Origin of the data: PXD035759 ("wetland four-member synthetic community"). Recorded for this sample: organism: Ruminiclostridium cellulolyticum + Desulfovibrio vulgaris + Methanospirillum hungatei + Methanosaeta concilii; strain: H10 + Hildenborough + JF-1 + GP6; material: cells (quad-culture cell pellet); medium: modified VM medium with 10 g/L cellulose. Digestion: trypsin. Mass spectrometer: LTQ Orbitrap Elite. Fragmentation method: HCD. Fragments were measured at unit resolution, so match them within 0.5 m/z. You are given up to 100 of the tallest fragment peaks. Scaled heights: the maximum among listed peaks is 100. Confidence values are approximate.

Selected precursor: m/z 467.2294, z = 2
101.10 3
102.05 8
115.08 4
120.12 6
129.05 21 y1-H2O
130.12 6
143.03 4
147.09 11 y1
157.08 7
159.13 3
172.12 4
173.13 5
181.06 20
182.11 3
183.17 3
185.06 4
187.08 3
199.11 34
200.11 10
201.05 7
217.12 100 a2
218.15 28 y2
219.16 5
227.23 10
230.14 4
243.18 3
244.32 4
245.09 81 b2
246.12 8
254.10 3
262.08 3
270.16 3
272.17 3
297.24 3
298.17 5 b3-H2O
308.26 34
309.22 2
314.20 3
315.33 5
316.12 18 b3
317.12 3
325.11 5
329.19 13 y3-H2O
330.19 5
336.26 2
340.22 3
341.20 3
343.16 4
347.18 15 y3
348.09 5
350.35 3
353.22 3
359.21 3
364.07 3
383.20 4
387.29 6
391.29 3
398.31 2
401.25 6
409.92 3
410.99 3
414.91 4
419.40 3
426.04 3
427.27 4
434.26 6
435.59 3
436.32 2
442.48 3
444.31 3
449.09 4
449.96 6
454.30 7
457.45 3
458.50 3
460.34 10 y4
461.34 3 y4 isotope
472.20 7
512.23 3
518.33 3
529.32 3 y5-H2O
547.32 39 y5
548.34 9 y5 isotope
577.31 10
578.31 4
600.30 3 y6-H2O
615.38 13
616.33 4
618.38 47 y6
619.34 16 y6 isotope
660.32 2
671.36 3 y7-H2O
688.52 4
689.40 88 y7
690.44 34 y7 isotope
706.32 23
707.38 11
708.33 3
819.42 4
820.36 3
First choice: DEAASIEAK
Probability: 99%
Other possibilities: none found
Elemental formula: C38H64N10O17 | Theoretical neutral mass: 932.4451 Da | Error: -0.9 ppm | Explained intensity: 55% | Bonds covered: 7 of 8 | Measured neutral mass: 932.444 Da | Residues whose order the peaks leave open: D1-E2